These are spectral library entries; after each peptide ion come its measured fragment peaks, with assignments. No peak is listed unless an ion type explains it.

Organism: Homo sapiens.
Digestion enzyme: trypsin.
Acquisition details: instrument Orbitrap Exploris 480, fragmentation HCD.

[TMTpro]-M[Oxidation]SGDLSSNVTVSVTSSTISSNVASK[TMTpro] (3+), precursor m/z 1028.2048
201.12 → 91 <int. LS>
202.08 → 69 <int. SN>
270.14 → 153 <int. LSS-H2O>
288.15 → 85 <int. LSS>
289.11 → 66 <int. SSN>
305.21 → 108 <whole tag>
388.18 → 61 <int. SSNV>
451.32 → 376 <y(1)>
452.25 → 120 <b(1)>
538.35 → 701 <y(2)>
609.39 → 999 <y(3)>
647.33 → 63 <b(4)-CH4SO>
708.46 → 255 <y(4)>
711.33 → 330 <b(4)>
760.41 → 61 <b(5)-CH4SO>
822.50 → 243 <y(5)>
824.41 → 455 <b(5)>
909.53 → 322 <y(6)>
911.44 → 344 <b(6)>
979.53 → 63 <y(7)-NH3>
980.46 → 78 <b(7)-H2O>
996.56 → 881 <y(7)>
998.48 → 193 <b(7)>
1048.52 → 59 <b(8)-CH4SO>
1109.65 → 253 <y(8)>
1112.52 → 342 <b(8)>
1147.59 → 90 <b(9)-CH4SO>
1210.69 → 130 <y(9)>
1211.59 → 403 <b(9)>
1294.62 → 141 <b(10)-H2O>
1297.73 → 128 <y(10)>
1312.63 → 196 <b(10)>
1347.71 → 67 <b(11)-CH4SO>
1384.76 → 109 <y(11)>
1393.69 → 89 <b(11)-H2O>
1411.70 → 204 <b(11)>
1480.72 → 80 <b(12)-H2O>
1485.81 → 133 <y(12)>
1498.73 → 85 <b(12)>
1671.91 → 60 <y(14)>
Confidence in the match: confident, 99%

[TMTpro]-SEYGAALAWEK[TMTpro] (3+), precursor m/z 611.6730
136.08 → 181 <imm Y>
157.13 → 34 <int. AL-CO>
159.09 → 525 <imm W>
185.13 → 41 <int. AL>
230.13 → 55 <int. AW-CO>
258.12 → 58 <int. AW>
305.21 → 134 <whole tag>
375.21 → 85 <y(3)-NH3^2>
392.24 → 38 <b(1)>
451.32 → 747 <y(1)>
521.29 → 151 <b(2)>
562.35 → 137 <y(2)-H2O>
580.36 → 657 <y(2)>
684.35 → 89 <b(3)>
723.36 → 50 <b(4)-H2O>
741.37 → 577 <b(4)>
766.44 → 371 <y(3)>
784.41 → 97 <a(5)>
812.41 → 683 <b(5)>
837.48 → 162 <y(4)>
855.45 → 79 <a(6)>
883.45 → 999 <b(6)>
996.53 → 169 <b(7)>
1067.57 → 140 <b(8)>
Confidence in the match: confident, 99%

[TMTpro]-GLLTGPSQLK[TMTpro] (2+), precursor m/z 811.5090
155.08 → 85 <int. GP>
305.21 → 544 <whole tag>
362.24 → 338 <b(1)>
447.32 → 158 <a(2)>
451.32 → 999 <y(1)>
475.32 → 459 <b(2)>
560.41 → 91 <a(3)>
564.40 → 302 <y(2)>
588.40 → 488 <b(3)>
661.46 → 65 <a(4)>
689.45 → 413 <b(4)>
692.46 → 119 <y(3)>
746.47 → 259 <b(5)>
803.00 → 66 <p-NH3^2>
876.55 → 340 <y(5)>
930.56 → 112 <b(7)>
933.57 → 571 <y(6)>
1016.60 → 81 <y(7)-H2O>
1034.61 → 414 <y(7)>
1040.61 → 67 <b(8)-H2O>
1058.61 → 203 <b(8)>
1147.69 → 203 <y(8)>
1171.70 → 170 <b(9)>
Confidence in the match: confident, 99%